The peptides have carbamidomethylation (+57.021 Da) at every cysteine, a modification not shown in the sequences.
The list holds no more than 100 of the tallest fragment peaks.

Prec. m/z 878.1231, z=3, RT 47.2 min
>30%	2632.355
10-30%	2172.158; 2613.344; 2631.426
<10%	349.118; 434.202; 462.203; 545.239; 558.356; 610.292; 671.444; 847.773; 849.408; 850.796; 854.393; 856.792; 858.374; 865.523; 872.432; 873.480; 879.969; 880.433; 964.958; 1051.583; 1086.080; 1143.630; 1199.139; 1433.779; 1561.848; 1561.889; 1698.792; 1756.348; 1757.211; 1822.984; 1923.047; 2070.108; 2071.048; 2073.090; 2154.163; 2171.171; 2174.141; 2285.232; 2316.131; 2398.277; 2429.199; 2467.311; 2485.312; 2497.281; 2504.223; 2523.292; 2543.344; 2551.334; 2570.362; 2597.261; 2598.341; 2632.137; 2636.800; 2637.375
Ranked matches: {"M[+15.9949]SNITFTM[+15.9949]IKPDAVADGHIGAILGK": "99%"}
Mods: oxidation on M1 and oxidation on M8
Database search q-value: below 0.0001
Organism: Chryseobacterium nematophagum
Ion assignments:
2632.355 → p+
2070.108 → y20+
1923.047 → y19+
1086.080 → y21++
2398.277 → y23+
856.792 → p-CH4SO+++
462.203 → b4+
865.523 → y9+
1433.779 → y15+
2316.131 → b22+
1561.889 → y16+
671.444 → y7+
349.118 → b3+
2467.311 → y24-H2O+
2171.171 → y21+
2429.199 → b23+
2485.312 → y24+
545.239 → b5-H2O+
2154.163 → y21-NH3+
872.432 → p-NH3+++
558.356 → y6+
1051.583 → y11+

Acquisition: Origin (species): Chryseobacterium nematophagum. The sample: material: culture supernatant (secreted proteins); time: overnight culture; extract: TCA precipitation. The protease used was trypsin. Which instrument? timsTOF HT.